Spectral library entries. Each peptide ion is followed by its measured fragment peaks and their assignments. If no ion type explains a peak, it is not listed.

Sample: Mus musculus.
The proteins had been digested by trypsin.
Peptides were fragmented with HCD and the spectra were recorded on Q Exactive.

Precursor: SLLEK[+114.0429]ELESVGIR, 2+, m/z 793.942
(909.505,100) (b7-H2O)
(201.123,89) (b2)
(902.491,82) (y8)
(660.365,46) (y6)
(531.324,43) (y5)
(175.118,43) (y1)
(773.449,41) (y7)
(173.127,40) (a2)
(1144.624,39) (y9)
(345.223,37) (y3)
(1273.668,21) (y10)
How sure: 99%

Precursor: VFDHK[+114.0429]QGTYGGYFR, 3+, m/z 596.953
(599.294,100) (y5)
(762.356,73) (y6)
(136.076,41) (immonium Y)
(219.149,36) (a2)
(920.426,29) (y8)
(542.273,28) (y4)
(1048.481,14) (y9)
(175.119,13) (y1)
(863.401,12) (y7)
(845.392,11) (y13^2)
(714.342,11) (y11^2)
(253.093,10) (int(DH))
(1290.625,9) (y10)
(495.233,8) (int(DHK[+114.0429]))
(771.862,8) (y12^2)
(836.883,7) (y13-NH3^2)
(741.371,5) (b5)
(902.420,4) (y8-H2O)
(499.231,4) (b4)
(247.144,4) (b2)
(485.251,4) (y3)
(869.422,4) (b6)
(505.246,4) (b8-H2O^2)
(322.188,4) (y2)
(762.842,4) (y12-H2O^2)
(514.246,4) (b8^2)
(305.162,3) (y2-NH3)
(380.203,3) (int(HK[+114.0429]))
(745.341,3) (y6-NH3)
(926.444,3) (b7)
(645.806,3) (y10^2)
(471.235,3) (a4)
(278.115,2) (int(YGG))
(221.092,2) (int(YG))
How sure: 99%

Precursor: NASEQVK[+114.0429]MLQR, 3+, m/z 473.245
(547.302,100) (y4)
(158.092,65) (a2)
(175.118,48) (y1)
(416.261,47) (y3)
(789.439,42) (y5)
(303.176,38) (y2)
(101.071,27) (immonium Q)
(395.221,27) (y5^2)
(186.087,26) (b2)
(888.508,25) (y6)
(500.278,20) (y7-NH3^2)
(345.138,18) (int(SEQ))
(102.055,15) (immonium E)
(104.053,15) (immonium M)
(444.761,5) (y6^2)
How sure: 99%